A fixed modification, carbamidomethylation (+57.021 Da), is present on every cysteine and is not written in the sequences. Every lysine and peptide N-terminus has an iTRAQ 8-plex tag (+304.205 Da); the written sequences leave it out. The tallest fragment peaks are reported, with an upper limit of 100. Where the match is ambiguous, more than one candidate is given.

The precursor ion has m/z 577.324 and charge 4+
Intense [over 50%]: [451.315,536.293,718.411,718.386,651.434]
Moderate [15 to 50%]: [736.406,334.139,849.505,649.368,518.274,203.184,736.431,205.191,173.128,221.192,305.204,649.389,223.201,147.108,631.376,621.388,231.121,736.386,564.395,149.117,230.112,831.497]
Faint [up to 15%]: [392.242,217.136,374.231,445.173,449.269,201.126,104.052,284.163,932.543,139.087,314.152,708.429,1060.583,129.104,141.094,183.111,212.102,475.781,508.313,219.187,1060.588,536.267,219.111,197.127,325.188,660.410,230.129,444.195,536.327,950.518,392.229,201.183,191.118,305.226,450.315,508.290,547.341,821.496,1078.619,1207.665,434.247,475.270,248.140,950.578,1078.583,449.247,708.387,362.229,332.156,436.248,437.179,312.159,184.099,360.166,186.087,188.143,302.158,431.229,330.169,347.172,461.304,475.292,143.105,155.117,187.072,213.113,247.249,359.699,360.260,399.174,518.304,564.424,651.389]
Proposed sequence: SGSLSLTQFADMISLK
Confidence: 99%
PTMs: only the fixed ones | Calculated mass: 2305.2813 Da | Matched intensity: 39% | Backbone bonds with an ion: 10 of 15 | Order taken from the database: T7-Q8, F9-I13
Assigned peaks: y(1) 451.315 | y(2) 564.395 | y(3) 651.434 | b(1) 392.242 | b(2) 449.269 | b(3) 536.293 | b(4) 649.389 | b(5) 736.406 | b(6) 849.505 | b(8) 1078.619 | b(4)-18 631.376 | b(5)-18 718.411 | b(6)-18 831.497 | b(7)-18 932.543 | b(8)-18 1060.588 | b(9)-18 1207.665 | a(3) 508.313 | a(4) 621.388 | a(6) 821.496 | internal-FAD 334.139 | internal-QFA 347.172 | M immonium 104.052

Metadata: The sample analysed here came from Felis catus. Conditions of this sample: time: 7 days post-infection. Cleavage enzyme: trypsin. The mass spectrometer was TripleTOF 5600.